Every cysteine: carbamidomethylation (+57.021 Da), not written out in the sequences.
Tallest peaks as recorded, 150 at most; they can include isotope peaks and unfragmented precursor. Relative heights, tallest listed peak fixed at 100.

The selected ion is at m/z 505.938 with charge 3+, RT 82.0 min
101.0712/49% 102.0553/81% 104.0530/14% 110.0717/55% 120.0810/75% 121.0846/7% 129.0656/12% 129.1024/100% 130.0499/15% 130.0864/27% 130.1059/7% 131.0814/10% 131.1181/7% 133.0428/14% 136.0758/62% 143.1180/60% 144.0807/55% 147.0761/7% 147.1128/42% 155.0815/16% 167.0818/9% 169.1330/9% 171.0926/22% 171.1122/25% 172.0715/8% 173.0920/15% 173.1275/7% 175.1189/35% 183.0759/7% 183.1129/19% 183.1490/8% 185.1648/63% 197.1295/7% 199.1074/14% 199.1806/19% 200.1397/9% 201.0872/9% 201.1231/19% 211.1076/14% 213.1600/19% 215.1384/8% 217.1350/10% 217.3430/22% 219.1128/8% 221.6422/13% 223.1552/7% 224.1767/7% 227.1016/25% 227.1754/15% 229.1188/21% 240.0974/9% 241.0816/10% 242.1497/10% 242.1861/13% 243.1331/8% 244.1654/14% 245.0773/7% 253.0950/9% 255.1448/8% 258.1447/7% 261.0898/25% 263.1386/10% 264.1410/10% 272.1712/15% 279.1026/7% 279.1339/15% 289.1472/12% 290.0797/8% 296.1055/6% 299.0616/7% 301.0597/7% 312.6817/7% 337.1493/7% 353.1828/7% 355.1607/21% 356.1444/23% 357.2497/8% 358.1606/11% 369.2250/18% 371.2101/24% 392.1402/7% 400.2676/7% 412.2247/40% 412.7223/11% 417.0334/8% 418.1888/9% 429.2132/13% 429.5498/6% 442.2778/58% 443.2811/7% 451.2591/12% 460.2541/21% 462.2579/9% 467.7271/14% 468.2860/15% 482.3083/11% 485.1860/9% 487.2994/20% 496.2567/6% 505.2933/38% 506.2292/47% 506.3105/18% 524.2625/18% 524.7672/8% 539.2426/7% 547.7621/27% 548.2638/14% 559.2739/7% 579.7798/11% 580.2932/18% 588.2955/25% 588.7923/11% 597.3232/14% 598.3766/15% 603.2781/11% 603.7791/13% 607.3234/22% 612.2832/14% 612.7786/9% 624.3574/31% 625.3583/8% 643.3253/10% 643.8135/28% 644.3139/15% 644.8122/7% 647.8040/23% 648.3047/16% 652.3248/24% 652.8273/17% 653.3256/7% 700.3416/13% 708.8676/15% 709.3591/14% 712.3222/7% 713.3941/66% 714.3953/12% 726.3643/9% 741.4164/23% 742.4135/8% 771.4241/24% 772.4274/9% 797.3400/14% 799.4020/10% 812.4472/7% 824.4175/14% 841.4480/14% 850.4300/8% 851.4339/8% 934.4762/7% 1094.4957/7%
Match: VLQQLVEEDRMR, probability 99%
PTMs: none
Formula: C63H110N20O21S
Matched intensity: 19%
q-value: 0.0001
Source protein: Proline-rich transmembrane protein 2 (PRRT2, Q7Z6L0)
Location: 218-229
Protein's organism: Homo sapiens
Neutral mass: 1514.792 Da
Peak annotations: 101.07 -> immonium Q; 102.06 -> immonium E; 104.05 -> immonium M; 175.12 -> y1; 185.16 -> a2; 213.16 -> b2; 289.15 -> y4++; 418.19 -> y6++; 462.26 -> y3; 467.73 -> y7++; 524.26 -> y8++; 524.77 -> y8++ isotope; 559.27 -> y4-H2O; 579.78 -> y9-NH3++; 588.30 -> y9++; 588.79 -> y9++ isotope; 643.33 -> y10-H2O++; 643.81 -> y10-NH3++; 644.31 -> y10-NH3++ isotope; 644.81 -> y10-NH3++ 2nd isotope; 652.32 -> y10++; 652.83 -> y10++ isotope; 653.33 -> y10++ 2nd isotope; 708.87 -> y11++
Probably co-isolated: KLPEEEAECYFHSRPK (4+, m/z 505.75): 147.11 -> y1; 242.19 -> b2; 244.17 -> y2; 400.27 -> y3; 487.30 -> y4; 597.32 -> b5; 624.36 -> y5; 726.36 -> b6; 771.42 -> y6

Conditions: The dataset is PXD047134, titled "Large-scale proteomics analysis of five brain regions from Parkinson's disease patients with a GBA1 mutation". The sample was prepared from Homo sapiens. Experimental condition: material: brain tissue; clinical group: idiopathic Parkinson's disease. The digesting enzyme was trypsin. The spectra come from Q Exactive HF, and fragmentation was by HCD.